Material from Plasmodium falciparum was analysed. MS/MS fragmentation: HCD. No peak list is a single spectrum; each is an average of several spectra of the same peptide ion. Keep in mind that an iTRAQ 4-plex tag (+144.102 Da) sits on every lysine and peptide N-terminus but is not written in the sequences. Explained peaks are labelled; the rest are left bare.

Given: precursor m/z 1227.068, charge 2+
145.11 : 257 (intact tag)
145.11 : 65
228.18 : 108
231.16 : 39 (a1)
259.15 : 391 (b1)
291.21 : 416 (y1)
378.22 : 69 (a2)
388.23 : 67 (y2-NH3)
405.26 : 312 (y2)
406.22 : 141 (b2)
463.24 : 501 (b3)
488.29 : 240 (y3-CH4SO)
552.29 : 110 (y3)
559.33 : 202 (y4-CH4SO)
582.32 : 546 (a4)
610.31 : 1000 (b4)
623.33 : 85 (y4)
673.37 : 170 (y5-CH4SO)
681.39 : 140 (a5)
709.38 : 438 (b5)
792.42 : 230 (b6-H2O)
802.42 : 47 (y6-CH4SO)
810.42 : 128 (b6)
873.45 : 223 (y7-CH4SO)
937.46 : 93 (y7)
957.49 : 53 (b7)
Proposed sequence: NFGFVTFNNSEDAENAM[Oxidation]NK
How sure: near certain, 99%
Close rivals: n/a
Modified residues: oxidation on M17 | Elemental formula: C100[13C]6H157N27[15N]2O36S | Explained intensity: 97% | Backbone bonds with an ion: 12 of 18 | Order taken from the database: N8-D12, A13-N15